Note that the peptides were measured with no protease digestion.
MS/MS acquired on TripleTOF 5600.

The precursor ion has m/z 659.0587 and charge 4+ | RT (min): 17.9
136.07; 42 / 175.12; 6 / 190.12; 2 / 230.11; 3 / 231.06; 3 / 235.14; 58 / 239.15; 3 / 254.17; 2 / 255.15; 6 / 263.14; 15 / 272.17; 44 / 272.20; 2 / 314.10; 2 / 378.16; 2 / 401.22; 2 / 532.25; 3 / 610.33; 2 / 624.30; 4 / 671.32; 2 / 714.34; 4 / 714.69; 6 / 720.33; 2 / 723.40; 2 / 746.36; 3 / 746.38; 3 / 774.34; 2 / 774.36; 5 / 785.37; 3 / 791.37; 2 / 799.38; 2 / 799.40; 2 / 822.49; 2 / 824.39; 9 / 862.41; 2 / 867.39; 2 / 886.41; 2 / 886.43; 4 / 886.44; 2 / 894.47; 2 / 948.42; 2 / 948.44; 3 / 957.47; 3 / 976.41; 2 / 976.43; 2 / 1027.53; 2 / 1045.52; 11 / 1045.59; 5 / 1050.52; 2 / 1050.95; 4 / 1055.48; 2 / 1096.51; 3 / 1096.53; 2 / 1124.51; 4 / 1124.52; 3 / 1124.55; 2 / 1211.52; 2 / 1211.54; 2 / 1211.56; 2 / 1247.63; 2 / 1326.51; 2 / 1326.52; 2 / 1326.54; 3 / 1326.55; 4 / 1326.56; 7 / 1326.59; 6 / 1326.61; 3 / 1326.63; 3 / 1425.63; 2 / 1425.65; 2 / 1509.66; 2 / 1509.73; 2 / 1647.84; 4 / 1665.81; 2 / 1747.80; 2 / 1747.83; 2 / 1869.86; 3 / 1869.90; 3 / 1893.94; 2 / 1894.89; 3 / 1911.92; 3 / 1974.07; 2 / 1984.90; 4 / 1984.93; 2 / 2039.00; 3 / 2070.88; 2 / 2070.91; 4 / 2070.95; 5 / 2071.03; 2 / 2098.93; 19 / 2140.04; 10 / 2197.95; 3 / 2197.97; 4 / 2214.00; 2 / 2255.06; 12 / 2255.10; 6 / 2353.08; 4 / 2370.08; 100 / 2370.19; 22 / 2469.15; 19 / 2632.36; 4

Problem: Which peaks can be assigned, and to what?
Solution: 136.07 Imm-Y; 175.12 y1; 230.11 internal AAS; 235.14 a2; 255.15 y2-NH3; 263.14 b2; 272.17 y2; 401.22 y3; 532.25 y4; 624.30 y11 2+; 671.32 y5-NH3; 714.34 y18 3+; 799.40 y6-NH3; 824.39 y14-H2O 2+; 886.43 y7-NH3; 957.47 y8-NH3; 1045.52 y9; 1124.52 b9; 1509.66 y13; 1665.81 y14; 1747.83 y15-NH3; 1893.94 y16-H2O; 1894.89 y16-NH3; 1911.92 y16; 2353.08 y20-H2O

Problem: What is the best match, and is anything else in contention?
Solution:
1. YVDDTQFVRFDSDAASQRMEPR [very high, 99%]

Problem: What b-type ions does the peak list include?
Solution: b2 and b9.

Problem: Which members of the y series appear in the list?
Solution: y1, y2, y3, y4, y9, y11, y13, y14, y16 and y18.